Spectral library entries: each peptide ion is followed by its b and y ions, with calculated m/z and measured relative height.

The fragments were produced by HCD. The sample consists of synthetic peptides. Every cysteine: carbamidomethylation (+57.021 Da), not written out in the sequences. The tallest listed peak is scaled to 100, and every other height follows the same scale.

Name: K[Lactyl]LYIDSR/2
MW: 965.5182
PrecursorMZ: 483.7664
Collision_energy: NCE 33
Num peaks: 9
175.119 28 y1
262.151 81 y2
314.207 18 b2
377.178 12 y3
396.711 1 b6^2
477.271 12 b3
490.262 17 y4
653.325 100 y5
766.409 35 y6

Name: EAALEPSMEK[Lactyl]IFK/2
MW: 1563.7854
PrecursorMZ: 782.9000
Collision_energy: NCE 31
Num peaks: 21
147.113 8 y1
201.087 35 b2
272.124 58 b3
294.181 10 y2
385.208 16 b4
407.265 5 y3
434.236 1 y6^2
477.752 1 y7^2
514.251 5 b5
526.278 12 y8^2
607.381 7 y4
698.336 1 b7
736.424 7 y5
829.376 1 b8
867.464 9 y6
954.496 7 y7
1051.549 100 y8
1158.535 1 b10
1180.592 22 y9
1293.676 6 y10
1364.713 2 y11

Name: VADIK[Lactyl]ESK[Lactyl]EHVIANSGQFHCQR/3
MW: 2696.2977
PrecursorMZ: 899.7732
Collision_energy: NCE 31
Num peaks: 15
171.113 70 b2
175.119 70 y1
286.140 100 b3
300.174 15 b5^2
300.637 6 y4^2
303.178 22 y2
399.224 16 b4
599.340 30 b5
641.320 5 b10^2
728.383 12 b6
841.894 8 y14^2
875.394 2 y6
1133.490 8 y9
1150.048 6 y18^2
1380.701 1 b11

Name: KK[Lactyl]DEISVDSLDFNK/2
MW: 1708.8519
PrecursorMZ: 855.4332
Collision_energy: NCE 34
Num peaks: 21
147.113 96 y1
261.156 100 y2
329.218 66 b2
408.224 73 y3
444.245 35 b3
523.251 65 y4
636.335 28 y5
686.372 63 b5
723.367 54 y6
773.404 47 b6
838.394 94 y7
872.472 37 b7
937.463 38 y8
987.499 41 b8
1024.495 93 y9
1074.531 51 b9
1137.579 46 y10
1187.615 25 b10
1302.642 81 b11
1381.648 71 y12
1581.764 22 y13